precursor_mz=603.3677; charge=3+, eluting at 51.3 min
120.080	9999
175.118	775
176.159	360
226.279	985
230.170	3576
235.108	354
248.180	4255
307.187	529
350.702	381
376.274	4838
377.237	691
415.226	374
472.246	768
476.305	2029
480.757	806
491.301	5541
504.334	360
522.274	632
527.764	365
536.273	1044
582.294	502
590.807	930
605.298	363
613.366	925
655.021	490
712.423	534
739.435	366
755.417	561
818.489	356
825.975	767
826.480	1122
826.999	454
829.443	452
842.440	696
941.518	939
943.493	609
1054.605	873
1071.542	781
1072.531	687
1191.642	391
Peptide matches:
  [+229.1629]-TFQAFELK[+229.1629]PLR (fairly high, 85%)
PTMs: a TMT 6/10/11-plex tag on the N-terminus and a TMT 6/10/11-plex tag on K8
Calculated mass: 1807.0762 Da
Precursor mass error: +2.8 ppm
Cleavages seen: 3 of 10
Taxon: Homo sapiens
Observed mass: 1807.081 Da
Labelled peaks:
175.118 → y1
739.435 → y10(2+)
712.423 → b8(2+)
120.080 → immonium F
230.170 → cleaved tag

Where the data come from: Species: Homo sapiens. The sample: strain: SaOS-2; material: osteosarcoma cells; tmt mix: MST4 overexpression and empty vector control, three replicates each. Protein digestion was performed with trypsin. Instrument: Orbitrap Fusion; fragmentation: HCD.